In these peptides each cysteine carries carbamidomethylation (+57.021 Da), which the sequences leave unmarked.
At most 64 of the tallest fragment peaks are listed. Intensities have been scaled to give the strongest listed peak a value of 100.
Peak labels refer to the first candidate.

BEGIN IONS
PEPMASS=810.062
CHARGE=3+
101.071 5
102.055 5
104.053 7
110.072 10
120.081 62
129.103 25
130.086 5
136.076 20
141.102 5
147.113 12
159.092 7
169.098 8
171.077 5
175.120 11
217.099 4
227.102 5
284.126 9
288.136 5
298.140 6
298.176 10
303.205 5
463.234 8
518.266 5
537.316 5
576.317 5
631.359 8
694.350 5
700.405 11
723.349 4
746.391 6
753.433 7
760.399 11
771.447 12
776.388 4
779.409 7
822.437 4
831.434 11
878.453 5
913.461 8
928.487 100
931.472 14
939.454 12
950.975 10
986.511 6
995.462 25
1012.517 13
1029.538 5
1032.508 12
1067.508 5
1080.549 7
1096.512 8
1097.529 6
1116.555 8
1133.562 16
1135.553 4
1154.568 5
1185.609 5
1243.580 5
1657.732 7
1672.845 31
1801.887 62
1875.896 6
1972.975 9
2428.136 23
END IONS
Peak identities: 120.081: F immonium | 995.462: y9 | 129.103: y1-H2O | 931.472: y9-CH4SO | 147.113: y1 | 1032.508: y10-CH4SO | 771.447: b7 | 700.405: b6 | 284.126: int(PEG) | 463.234: y4 | 1096.512: y10 | 104.053: M immonium | 1657.732: y15 | 753.433: b7-H2O | 298.140: int(APE) | 746.391: y7-CH4SO | 102.055: E immonium | 130.086: y1-NH3 | 303.205: y3 | 101.071: Q immonium | 1243.580: y11 | 1185.609: b11 | 576.317: y5 | 723.349: y6
Assignment: VKELMVAPEGMFTGQSM[Oxidation]LCGVK
Posterior probability: 0.90
Chemical formula: C104H174N26O32S4 | Monoisotopic mass: 2427.1670 Da | Intensity explained: 36% | Backbone bonds with an ion: 10 of 21 | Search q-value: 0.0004 | From protein: 60S ribosomal protein L2, putative (Tb05.28F8.80, Q57W56) | Position in protein: 72-93 | Measured neutral mass: 2427.164 Da

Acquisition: This sample is of Trypanosoma brucei origin. Recorded for this sample: material: cells; time: bloodstream form. The protease here was trypsin. The measurements were made on Q Exactive. Peaks come from MaxQuant's processed lists, in which most multiply charged fragments are given as 1+.